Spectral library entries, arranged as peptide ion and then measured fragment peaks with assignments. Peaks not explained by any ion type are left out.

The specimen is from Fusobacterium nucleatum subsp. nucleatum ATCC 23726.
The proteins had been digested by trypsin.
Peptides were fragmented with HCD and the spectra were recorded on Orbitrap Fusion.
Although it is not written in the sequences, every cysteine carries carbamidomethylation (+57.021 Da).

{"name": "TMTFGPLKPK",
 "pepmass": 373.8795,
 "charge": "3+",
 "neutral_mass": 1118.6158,
 "msms": {"120.081": [49, "imm F"], "129.102": [100, "y1-H2O"], "130.086": [22, "y1-NH3"], "147.113": [47, "y1"], "205.101": [38, "a2"], "215.085": [5, "b2-H2O"], "226.155": [18, "y2-H2O"], "233.096": [9, "b2"], "244.166": [43, "y2"], "268.166": [19, "GPL internal"], "291.703": [6, "y5 2+"], "302.151": [6, "FGP internal"], "339.240": [9, "PLK internal"], "354.251": [3, "y3-H2O"], "372.262": [12, "y3"], "396.261": [6, "GPLK internal"], "415.237": [3, "FGPL internal"], "485.346": [8, "y4"], "582.398": [5, "y5"], "639.421": [14, "y6"]}}
Probability: 99%

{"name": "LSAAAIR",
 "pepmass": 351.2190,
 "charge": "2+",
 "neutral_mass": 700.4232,
 "msms": {"86.097": [100, "imm L/I"], "112.087": [3, "imm R-NH3"], "115.087": [6, "AA-CO internal"], "131.082": [7, "SA-CO internal"], "141.066": [1, "SA-H2O internal"], "143.082": [6, "AA internal"], "157.134": [9, "AI-CO internal"], "158.093": [8, "y1-NH3"], "159.077": [8, "SA internal"], "173.129": [13, "a2"], "175.119": [31, "y1"], "183.113": [8, "b2-H2O"], "185.129": [5, "AI internal"], "201.124": [5, "b2"], "212.103": [2, "SAA-H2O internal"], "214.119": [9, "AAA internal"], "230.114": [16, "SAA internal"], "254.150": [2, "b3-H2O"], "256.166": [1, "AAI internal"], "271.177": [13, "y2-NH3"], "288.204": [4, "y2"], "301.151": [11, "SAAA internal"], "342.214": [6, "prec-H2O 2+"], "359.241": [7, "y3"], "413.251": [2, "y4-NH3"], "430.278": [12, "y4"], "484.289": [1, "y5-NH3"], "501.315": [16, "y5"], "570.336": [2, "y6-H2O"], "588.347": [24, "y6"]}}
Probability: 99%

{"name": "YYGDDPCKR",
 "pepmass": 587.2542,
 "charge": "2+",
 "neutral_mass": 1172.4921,
 "msms": {"136.076": [100, "imm Y"], "173.056": [1, "GD internal"], "175.119": [15, "y1"], "193.097": [1, "YG-CO internal"], "221.093": [2, "YG internal"], "258.091": [3, "PC internal"], "280.653": [8, "y4 2+"], "286.188": [1, "y2-NH3"], "288.083": [1, "GDD internal"], "289.133": [1, "CK internal"], "299.140": [50, "a2"], "303.214": [2, "y2"], "327.134": [6, "b2"], "336.119": [3, "YGD internal"], "338.166": [3, "y5 2+"], "384.156": [1, "b3"], "386.187": [2, "PCK internal"], "395.680": [2, "y6 2+"], "424.191": [7, "y7 2+"], "451.147": [4, "YGDD internal"], "463.245": [3, "y3"], "505.723": [10, "y8 2+"], "543.272": [8, "y4-NH3"], "560.299": [100, "y4"], "658.302": [1, "y5-NH3"], "675.326": [13, "y5"], "790.352": [4, "y6"], "829.364": [2, "y7-H2O"], "830.350": [3, "y7-NH3"], "847.374": [38, "y7"], "1010.437": [12, "y8"]}}
Probability: 99%

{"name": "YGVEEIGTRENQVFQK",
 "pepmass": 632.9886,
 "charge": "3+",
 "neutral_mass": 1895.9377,
 "msms": {"193.097": [33, "a2"], "221.092": [100, "b2"], "257.161": [34, "y2-H2O"], "258.145": [61, "y2-NH3"], "275.172": [27, "y2"], "286.140": [13, "GVE internal"], "320.161": [15, "b3"], "415.183": [13, "GVEE internal"], "422.240": [47, "y3"], "521.309": [11, "y4"], "603.816": [29, "y10 2+"], "660.358": [20, "y11 2+"], "724.879": [25, "y12 2+"], "780.394": [11, "y13-H2O 2+"], "780.892": [14, "y13-NH3 2+"], "789.400": [45, "y13 2+"], "838.935": [14, "y14 2+"], "867.444": [34, "y15 2+"], "1206.620": [23, "y10"]}}
Probability: 99%